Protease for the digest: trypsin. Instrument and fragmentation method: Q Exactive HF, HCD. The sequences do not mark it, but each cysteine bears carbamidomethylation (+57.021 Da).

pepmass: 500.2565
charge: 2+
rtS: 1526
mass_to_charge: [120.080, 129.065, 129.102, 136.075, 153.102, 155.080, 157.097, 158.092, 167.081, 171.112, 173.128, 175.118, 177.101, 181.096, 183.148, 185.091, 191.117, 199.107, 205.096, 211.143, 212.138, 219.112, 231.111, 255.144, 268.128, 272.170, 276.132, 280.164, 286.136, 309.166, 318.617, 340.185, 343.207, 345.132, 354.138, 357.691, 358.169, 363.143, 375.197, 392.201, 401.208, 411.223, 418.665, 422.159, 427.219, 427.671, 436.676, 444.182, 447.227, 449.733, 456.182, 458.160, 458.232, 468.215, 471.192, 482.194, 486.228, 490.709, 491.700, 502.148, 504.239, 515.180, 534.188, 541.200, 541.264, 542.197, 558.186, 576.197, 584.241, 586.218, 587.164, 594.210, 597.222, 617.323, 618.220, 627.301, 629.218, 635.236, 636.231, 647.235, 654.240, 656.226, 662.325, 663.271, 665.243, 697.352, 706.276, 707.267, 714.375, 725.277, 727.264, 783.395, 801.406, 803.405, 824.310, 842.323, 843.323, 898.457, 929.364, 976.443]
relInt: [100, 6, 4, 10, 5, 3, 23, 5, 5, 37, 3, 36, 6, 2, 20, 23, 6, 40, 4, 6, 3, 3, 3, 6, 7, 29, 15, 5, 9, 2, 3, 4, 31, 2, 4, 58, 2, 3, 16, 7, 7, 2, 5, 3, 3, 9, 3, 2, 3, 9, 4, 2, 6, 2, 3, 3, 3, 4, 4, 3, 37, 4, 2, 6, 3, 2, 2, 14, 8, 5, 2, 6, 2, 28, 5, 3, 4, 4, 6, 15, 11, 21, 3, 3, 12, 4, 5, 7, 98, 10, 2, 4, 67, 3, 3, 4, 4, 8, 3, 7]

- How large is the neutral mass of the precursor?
  By the relation M = (m/z − 1.00728) × 2, M is 998.498 Da.

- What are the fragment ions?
  y(1) +R at 175.12, y(3) +AE at 375.20, y(4) +E at 504.24, y(5) +I at 617.32, y(5)^2+ at 309.17, y(6) +P at 714.38, y(6)^2+ at 357.69, y(7) +S at 801.41, y(7)^2+ at 401.21, y(8) +P at 898.46, y(8)^2+ at 449.73, b(2) +TP at 199.11, b(3) +S at 286.14, y(1)-17 at 158.09, y(3)-17 at 358.17, y(4)-18 at 486.23, y(6)-17 at 697.35, y(7)-18 at 783.40, y(7)-18^2+ at 392.20, b(2)-18 at 181.10, b(3)-18 at 268.13, a(2) at 171.11, int(PS-28) at 157.10, int(PS-18) at 167.08, int(PI-28) at 183.15, int(PS) at 185.09, int(PI) at 211.14, int(PIE) at 340.19, int(PIEA) at 411.22, int(SPIE) at 427.22

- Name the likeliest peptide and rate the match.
  - TPSPIEAER 99%

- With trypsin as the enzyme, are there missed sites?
  Missed cleavages: none.

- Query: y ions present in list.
  y1, y3, y4, y5, y6, y7 and y8.

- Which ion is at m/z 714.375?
  m/z 714.375 represents y(6), namely the last 6 residues (PIEAER), charge 1+.